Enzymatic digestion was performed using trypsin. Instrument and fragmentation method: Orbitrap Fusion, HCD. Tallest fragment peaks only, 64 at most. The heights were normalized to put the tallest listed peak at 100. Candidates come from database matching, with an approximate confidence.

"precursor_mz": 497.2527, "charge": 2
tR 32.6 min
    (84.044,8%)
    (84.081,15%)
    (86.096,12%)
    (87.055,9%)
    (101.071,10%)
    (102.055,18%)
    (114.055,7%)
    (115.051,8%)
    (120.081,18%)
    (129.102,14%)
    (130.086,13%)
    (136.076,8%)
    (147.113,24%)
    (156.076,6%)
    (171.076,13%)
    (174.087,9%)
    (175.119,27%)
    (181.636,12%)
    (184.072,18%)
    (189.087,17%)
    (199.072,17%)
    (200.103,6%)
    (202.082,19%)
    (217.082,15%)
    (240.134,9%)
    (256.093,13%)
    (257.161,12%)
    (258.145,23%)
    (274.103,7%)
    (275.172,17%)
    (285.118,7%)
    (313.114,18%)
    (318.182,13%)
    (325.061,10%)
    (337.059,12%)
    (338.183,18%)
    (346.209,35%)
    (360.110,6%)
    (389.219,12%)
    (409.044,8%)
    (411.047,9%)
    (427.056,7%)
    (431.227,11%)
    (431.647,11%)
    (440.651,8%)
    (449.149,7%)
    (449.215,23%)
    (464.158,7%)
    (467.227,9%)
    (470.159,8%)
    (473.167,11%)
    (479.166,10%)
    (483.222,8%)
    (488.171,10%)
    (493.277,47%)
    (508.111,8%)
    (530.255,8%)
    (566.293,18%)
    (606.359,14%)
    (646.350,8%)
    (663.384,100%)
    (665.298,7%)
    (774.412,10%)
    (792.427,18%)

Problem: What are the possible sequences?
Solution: GGSEGLFAQK - almost certain, 99%

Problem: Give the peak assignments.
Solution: 84.044 immonium E-H2O | 84.081 immonium K-NH3 | 86.096 immonium L/I | 87.055 a(2) | 101.071 immonium Q | 102.055 immonium E | 115.051 b(2) | 120.081 immonium F | 129.102 y(1)-H2O | 130.086 y(1)-NH3 | 147.113 y(1) | 174.087 a(3) | 184.072 b(3)-H2O | 189.087 int SE-CO | 199.072 int SE-H2O | 200.103 int AQ | 202.082 b(3) | 217.082 int SE | 256.093 int GSE-H2O | 257.161 y(2)-H2O | 258.145 y(2)-NH3 | 274.103 int GSE | 275.172 y(2) | 313.114 b(4)-H2O | 318.182 int GLF | 346.209 y(3) | 389.219 int GLFA | 431.227 y(8)-H2O++ | 483.222 b(6)-H2O | 493.277 y(4) | 606.359 y(5) | 646.350 y(6)-NH3 | 663.384 y(6) | 774.412 y(7)-H2O | 792.427 y(7)

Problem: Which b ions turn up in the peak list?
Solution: b2 and b3.